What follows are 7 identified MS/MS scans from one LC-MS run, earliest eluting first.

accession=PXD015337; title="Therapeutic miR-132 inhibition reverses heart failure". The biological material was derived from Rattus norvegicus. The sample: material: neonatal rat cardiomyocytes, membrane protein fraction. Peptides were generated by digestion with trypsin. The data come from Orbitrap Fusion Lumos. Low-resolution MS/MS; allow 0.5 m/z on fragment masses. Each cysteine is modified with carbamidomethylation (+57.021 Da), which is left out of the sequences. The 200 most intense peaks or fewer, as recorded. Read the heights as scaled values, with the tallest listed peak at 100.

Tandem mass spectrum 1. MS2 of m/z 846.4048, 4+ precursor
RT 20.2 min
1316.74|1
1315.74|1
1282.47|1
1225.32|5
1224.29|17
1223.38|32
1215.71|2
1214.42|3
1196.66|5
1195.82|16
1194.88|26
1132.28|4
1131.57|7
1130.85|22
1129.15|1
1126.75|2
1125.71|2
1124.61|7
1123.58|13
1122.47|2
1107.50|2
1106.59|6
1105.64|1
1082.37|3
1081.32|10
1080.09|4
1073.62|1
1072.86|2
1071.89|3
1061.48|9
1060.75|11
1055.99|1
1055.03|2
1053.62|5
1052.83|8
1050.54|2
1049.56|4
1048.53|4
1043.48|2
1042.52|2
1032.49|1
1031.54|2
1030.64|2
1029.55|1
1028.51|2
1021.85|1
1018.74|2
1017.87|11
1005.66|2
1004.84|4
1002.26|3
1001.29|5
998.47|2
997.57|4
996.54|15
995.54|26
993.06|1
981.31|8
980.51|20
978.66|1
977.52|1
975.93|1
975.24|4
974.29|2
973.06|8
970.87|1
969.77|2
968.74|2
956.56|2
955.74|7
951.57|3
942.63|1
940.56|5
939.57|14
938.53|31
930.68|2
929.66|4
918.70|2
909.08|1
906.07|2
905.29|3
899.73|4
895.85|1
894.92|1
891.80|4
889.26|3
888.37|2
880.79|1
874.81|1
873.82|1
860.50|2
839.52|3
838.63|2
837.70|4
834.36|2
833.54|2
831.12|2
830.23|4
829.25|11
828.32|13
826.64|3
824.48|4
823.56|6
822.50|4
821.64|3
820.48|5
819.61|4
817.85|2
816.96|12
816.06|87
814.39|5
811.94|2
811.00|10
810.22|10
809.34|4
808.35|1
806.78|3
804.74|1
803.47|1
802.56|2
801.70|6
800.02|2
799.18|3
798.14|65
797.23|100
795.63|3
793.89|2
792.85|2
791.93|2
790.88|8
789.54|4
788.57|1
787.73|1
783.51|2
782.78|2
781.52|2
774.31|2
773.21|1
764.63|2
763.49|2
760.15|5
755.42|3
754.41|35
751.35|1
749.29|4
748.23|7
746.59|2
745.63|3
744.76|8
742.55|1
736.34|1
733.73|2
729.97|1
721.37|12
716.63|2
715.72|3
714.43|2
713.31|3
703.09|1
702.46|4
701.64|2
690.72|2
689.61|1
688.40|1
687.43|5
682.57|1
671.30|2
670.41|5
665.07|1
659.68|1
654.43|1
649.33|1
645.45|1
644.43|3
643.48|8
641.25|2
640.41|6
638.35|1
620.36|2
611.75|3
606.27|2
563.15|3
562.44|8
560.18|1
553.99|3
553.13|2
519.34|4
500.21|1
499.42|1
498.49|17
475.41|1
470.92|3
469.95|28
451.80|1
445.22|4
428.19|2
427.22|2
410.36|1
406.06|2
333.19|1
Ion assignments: 469.95 (y_10++ or b_11++), 498.49 (y_11++), 519.34 (y_5+), 562.44 (b_13++ or y_12++), 687.43 (y_7+), 688.40 (y_7+ isotope), 721.37 (b_25+++), 754.41 (y_25+++ or b_26+++), 816.06 (y_27+++ or b_28+++), 938.53 (y_10+), 939.57 (y_10+ isotope), 980.51 (y_33+++), 995.54 (y_11+), 996.54 (y_11+ isotope), 1048.53 (b_12-H2O+), 1049.56 (b_12-NH3+), 1050.54 (b_12-NH3+ isotope), 1052.83 (b_24++), 1060.75 (b_36+++), 1081.32 (b_25++), 1123.58 (y_12+ or b_13+), 1130.85 (y_25++ or b_26++), 1194.88 (b_27++), 1223.38 (y_27++ or b_28++)
Rank 1: GNSGEPGAPGNKGDTGAKGEPGPAGVQGPPGPAGEEGK
Posterior probability: 0.99
Order taken from the database: G1-E5, P6-A24, V26-Q27, P29-G31, P32-A33, G34-E36, G37-K38

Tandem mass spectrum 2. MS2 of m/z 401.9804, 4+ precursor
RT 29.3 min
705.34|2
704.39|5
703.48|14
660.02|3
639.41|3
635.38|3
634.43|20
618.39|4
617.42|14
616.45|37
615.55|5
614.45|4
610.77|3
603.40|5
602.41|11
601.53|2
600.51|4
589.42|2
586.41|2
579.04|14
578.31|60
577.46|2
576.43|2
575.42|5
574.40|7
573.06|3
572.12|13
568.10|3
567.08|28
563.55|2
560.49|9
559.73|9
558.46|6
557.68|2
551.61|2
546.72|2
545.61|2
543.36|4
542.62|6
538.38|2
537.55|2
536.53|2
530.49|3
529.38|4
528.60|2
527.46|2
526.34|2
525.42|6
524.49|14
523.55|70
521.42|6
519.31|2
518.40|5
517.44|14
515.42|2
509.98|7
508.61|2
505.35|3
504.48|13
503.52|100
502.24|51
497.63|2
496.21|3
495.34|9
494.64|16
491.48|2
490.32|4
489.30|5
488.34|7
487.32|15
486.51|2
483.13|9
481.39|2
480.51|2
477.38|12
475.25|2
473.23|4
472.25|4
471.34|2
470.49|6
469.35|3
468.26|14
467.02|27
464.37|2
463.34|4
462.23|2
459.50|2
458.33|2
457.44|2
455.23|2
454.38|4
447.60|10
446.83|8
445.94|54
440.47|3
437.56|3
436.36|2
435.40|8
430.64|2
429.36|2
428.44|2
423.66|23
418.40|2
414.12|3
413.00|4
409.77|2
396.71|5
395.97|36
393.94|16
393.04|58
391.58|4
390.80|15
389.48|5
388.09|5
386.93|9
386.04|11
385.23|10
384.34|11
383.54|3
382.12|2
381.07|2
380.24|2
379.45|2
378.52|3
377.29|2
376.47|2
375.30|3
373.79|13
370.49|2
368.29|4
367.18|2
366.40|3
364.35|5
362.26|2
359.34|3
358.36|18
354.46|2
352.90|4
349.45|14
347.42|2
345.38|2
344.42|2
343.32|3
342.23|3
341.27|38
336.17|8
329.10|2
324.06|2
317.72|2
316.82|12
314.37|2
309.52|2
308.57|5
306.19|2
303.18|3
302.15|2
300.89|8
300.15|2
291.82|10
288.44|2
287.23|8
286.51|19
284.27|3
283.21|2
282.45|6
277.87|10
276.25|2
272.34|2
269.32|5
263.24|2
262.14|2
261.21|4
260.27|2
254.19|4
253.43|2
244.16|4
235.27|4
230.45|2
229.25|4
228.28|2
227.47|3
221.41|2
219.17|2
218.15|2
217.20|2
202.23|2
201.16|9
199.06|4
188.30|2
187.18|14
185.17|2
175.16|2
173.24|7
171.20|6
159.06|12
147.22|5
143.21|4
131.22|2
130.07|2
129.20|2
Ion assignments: 159.06 (b_2+), 287.23 (b_3+), 358.36 (b_7++), 445.94 (y_7++), 487.32 (b_5+), 502.24 (y_13+++), 503.52 (y_8++), 559.73 (y_9++)
Rank 1: TGKVTLDYRPVIDK
Posterior probability: 0.99
Order taken from the database: V4-T5, Y8-K14

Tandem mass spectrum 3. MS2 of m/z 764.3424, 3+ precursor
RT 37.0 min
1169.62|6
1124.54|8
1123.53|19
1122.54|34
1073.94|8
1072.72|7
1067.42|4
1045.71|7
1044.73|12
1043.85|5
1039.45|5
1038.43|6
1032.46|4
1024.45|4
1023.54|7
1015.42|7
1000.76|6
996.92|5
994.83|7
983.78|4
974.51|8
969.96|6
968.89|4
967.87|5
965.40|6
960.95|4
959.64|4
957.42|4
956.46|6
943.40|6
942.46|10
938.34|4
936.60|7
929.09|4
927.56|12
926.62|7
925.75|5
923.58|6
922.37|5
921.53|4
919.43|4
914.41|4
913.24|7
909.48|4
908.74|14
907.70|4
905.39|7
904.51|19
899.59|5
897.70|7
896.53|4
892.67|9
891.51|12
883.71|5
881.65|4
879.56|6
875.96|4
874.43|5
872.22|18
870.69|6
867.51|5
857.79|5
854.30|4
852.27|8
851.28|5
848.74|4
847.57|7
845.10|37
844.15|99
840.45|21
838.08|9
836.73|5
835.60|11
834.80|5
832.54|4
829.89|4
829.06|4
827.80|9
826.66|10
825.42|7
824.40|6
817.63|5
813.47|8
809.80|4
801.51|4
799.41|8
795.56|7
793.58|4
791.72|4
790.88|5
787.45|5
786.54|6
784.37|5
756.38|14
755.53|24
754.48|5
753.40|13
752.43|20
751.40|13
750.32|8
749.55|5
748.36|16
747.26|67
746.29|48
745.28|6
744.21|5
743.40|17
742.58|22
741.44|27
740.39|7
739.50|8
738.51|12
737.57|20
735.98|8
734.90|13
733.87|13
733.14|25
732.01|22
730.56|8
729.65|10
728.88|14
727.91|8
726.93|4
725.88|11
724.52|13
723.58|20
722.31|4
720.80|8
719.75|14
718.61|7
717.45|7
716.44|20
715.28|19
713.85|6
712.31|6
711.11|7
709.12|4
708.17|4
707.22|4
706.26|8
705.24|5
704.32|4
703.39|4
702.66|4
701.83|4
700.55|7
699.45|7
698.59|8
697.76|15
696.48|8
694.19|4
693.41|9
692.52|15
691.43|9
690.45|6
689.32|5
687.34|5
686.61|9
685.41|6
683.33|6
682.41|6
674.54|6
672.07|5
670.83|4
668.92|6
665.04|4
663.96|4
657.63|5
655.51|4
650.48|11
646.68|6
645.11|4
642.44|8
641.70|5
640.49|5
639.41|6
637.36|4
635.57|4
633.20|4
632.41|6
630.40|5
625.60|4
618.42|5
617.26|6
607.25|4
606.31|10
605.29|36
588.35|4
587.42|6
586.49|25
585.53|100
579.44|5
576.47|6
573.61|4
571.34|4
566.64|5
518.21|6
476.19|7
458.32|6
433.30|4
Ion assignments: 476.19 (b_4+), 585.53 (y_11++), 605.29 (b_5+), 606.31 (b_5+ isotope), 747.26 (y_14++), 844.15 (y_16++), 874.43 (y_8+), 908.74 (y_17++), 1122.54 (b_10+), 1123.53 (b_10+ isotope)
Rank 1: SQMEEPPPPEPPTGPSEAEER
Posterior probability: 0.90
Order taken from the database: S1-E4, P8-E10, P11-T13, G14-R21

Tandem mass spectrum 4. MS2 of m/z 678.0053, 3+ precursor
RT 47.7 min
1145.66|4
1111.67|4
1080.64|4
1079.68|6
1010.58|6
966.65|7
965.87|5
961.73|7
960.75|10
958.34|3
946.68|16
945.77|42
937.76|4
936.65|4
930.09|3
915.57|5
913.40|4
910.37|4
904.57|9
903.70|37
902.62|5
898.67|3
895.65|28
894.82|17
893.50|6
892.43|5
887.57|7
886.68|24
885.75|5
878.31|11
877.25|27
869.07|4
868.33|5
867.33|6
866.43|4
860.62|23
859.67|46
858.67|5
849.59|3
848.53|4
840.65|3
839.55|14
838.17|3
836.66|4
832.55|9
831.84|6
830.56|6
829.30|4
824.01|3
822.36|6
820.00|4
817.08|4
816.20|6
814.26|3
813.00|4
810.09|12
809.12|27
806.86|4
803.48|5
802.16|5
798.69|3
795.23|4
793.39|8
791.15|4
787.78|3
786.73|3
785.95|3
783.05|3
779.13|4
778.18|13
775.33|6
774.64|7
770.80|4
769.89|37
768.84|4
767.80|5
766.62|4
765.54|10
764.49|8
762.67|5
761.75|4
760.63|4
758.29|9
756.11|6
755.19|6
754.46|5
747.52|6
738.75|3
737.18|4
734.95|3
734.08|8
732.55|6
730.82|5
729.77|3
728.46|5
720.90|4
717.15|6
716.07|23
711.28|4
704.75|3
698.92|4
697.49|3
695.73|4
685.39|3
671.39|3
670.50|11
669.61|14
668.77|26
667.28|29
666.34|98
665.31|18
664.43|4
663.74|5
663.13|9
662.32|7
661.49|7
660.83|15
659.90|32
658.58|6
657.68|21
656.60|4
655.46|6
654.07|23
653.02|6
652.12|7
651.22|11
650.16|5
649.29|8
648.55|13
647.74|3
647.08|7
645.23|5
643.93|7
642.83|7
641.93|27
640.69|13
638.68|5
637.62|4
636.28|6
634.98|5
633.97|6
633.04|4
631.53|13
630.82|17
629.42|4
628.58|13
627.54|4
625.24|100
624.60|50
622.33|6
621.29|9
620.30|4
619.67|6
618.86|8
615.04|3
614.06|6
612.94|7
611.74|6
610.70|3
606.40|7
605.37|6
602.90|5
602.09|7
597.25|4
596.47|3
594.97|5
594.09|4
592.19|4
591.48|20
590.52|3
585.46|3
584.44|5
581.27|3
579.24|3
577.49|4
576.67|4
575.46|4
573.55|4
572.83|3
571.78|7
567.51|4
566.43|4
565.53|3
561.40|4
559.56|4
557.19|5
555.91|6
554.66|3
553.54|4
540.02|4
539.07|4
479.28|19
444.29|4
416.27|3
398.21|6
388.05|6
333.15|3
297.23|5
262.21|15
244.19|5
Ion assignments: 262.21 (y_2+), 630.82 (y_17+++), 716.07 (y_13++), 809.12 (y_14++), 859.67 (y_15++), 894.82 (y_16++), 945.77 (y_17++)
Rank 1: AATATWIEAETLPDKGDSR
Posterior probability: 0.90
Order taken from the database: I7-D17, S18-R19

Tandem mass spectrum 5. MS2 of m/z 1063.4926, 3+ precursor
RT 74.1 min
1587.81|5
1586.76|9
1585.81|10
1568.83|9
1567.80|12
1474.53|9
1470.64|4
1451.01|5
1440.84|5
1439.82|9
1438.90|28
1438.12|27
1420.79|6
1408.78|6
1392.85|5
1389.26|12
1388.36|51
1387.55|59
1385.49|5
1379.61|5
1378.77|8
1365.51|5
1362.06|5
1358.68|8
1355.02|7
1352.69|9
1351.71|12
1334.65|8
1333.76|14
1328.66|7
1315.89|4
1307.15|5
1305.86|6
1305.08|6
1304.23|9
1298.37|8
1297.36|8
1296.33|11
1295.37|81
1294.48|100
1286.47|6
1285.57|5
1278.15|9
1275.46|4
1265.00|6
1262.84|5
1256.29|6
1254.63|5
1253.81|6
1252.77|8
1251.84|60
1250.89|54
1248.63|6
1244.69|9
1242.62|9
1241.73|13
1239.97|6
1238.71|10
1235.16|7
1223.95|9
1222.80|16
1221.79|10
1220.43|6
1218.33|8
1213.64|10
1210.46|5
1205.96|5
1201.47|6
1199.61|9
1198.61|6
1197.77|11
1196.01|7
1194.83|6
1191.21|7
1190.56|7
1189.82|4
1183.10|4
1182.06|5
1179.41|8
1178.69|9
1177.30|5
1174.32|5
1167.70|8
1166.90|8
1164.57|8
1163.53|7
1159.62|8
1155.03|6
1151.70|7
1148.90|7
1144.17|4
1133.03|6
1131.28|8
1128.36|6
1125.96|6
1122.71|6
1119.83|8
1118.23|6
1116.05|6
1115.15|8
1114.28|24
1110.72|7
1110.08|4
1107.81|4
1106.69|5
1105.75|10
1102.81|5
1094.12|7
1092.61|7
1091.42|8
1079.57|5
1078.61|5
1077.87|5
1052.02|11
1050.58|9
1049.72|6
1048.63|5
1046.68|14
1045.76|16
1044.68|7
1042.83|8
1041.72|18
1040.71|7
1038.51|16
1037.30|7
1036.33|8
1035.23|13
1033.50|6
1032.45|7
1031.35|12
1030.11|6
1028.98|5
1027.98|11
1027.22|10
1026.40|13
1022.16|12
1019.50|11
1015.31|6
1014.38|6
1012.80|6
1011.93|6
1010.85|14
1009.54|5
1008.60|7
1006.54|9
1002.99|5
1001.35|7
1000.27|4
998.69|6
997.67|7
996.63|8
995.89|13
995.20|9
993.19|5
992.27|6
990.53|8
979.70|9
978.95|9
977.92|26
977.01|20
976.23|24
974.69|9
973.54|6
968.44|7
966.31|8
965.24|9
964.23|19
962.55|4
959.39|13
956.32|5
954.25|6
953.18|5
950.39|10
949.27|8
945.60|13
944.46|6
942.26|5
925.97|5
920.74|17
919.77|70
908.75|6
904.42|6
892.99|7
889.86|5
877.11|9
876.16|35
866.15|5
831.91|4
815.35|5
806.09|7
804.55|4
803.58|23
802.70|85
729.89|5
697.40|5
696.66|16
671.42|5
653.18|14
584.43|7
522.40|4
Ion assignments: 522.40 (y_4+), 802.70 (y_15++), 876.16 (y_16++), 919.77 (y_17++), 976.23 (y_18++), 1091.42 (b_11-H2O+), 1092.61 (b_11-H2O+ isotope), 1114.28 (y_20++), 1178.69 (y_21++), 1250.89 (y_23++), 1294.48 (y_24++), 1351.71 (b_13+), 1352.69 (b_13+ isotope), 1387.55 (y_25++), 1585.81 (b_15+ or y_15-H2O+)
Rank 1: GGEATWSGSEFEISFPDSPGSQAQVDHLPR
Posterior probability: 0.90
Order taken from the database: G1-T5, G8-S9, F11-E12, P16-D26, H27-R30

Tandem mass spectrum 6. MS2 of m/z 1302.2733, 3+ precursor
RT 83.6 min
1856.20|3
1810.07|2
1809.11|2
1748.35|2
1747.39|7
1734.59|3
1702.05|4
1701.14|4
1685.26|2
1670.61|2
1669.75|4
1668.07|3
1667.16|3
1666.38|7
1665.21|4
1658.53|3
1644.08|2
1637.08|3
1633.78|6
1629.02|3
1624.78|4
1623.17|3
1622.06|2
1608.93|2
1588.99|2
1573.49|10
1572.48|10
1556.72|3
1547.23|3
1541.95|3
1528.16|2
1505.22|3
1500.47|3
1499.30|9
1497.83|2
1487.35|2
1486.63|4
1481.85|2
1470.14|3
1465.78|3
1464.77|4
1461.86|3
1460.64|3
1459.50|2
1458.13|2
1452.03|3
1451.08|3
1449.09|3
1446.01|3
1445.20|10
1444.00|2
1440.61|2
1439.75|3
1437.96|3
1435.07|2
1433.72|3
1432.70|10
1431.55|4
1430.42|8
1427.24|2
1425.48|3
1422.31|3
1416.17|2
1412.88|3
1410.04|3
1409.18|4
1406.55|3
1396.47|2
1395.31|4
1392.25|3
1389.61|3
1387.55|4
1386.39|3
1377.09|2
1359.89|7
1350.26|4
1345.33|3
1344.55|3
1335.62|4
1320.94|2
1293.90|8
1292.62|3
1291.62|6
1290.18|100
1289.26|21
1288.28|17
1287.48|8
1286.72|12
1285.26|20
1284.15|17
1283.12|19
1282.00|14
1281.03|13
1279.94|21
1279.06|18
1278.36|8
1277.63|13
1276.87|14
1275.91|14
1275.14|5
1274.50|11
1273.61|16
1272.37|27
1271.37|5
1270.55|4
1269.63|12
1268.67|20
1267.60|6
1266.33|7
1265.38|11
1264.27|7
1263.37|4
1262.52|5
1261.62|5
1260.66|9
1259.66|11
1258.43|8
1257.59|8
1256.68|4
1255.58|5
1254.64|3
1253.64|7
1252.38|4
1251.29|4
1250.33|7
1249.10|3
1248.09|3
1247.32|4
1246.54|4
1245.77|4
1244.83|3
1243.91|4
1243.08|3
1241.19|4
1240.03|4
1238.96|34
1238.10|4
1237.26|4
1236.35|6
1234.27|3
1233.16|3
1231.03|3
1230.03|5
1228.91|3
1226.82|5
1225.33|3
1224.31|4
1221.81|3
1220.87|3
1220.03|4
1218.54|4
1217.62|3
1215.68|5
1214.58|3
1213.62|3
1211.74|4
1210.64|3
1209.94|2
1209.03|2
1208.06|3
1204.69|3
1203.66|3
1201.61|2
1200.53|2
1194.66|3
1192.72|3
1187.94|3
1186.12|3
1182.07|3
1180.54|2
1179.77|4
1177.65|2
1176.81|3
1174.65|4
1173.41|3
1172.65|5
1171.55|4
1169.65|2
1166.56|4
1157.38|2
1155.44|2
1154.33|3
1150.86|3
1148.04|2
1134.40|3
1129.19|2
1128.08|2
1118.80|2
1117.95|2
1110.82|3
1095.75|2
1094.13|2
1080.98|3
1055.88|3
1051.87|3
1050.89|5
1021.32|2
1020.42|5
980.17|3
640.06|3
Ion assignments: 1218.54 (b_11+), 1572.48 (y_26++)
Rank 1: DLYLASVFHATAFEWDTEGNPFDQDIYGREELR
Posterior probability: 0.90
Order taken from the database: D1-V7, F8-T11, A12-R33

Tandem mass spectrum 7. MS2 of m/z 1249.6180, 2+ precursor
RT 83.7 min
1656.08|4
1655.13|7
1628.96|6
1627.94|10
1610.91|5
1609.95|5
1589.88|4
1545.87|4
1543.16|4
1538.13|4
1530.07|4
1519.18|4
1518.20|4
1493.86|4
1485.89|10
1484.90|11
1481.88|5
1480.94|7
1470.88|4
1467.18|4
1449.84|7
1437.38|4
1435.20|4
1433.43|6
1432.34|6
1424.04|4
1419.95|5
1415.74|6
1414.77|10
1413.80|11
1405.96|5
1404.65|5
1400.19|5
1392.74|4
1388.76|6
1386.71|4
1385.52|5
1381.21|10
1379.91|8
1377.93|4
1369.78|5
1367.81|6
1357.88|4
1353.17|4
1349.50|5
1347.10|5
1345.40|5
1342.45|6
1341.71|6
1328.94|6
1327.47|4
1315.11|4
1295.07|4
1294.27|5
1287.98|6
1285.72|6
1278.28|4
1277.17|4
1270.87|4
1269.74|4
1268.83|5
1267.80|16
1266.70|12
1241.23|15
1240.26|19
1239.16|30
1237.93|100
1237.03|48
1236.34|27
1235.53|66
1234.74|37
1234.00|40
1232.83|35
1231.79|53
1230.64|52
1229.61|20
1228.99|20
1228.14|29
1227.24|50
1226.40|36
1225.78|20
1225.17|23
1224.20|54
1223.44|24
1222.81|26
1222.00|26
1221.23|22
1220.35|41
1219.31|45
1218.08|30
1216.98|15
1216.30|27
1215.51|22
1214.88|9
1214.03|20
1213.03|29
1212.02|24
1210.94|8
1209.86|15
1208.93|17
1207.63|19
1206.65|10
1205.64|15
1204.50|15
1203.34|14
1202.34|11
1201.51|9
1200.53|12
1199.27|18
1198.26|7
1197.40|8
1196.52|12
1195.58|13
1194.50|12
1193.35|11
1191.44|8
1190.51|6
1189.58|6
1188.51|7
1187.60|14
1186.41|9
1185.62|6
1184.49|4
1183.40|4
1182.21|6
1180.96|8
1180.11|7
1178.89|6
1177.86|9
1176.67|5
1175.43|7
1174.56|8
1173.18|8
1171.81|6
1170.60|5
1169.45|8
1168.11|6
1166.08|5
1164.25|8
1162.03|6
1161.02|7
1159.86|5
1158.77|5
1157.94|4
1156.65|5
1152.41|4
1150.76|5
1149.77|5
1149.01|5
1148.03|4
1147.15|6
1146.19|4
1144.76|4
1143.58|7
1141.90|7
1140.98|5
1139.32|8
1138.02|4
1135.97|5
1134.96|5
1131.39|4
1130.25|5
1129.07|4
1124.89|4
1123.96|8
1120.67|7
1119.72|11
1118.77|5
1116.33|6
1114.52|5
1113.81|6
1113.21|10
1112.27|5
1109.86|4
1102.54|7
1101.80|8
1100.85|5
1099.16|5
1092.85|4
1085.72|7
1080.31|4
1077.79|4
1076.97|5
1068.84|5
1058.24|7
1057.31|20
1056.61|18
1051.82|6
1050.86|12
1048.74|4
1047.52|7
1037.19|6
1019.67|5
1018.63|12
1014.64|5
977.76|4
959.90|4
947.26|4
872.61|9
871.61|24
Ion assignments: 871.61 (y_8+), 872.61 (y_8+ isotope), 1018.63 (y_9+), 1019.67 (y_9+ isotope), 1113.21 (y_21++), 1119.72 (y_10+), 1120.67 (y_10+ isotope), 1266.70 (y_11+), 1413.80 (y_12+), 1414.77 (y_12+ isotope), 1484.90 (y_13+), 1485.89 (y_13+ isotope), 1627.94 (b_16+), 1628.96 (b_16+ isotope)
Rank 1: AMALPSSGEGLAFFTFPSIDNPTK
Posterior probability: 0.90
Order taken from the database: A1-A3, L4-L11, P17-K24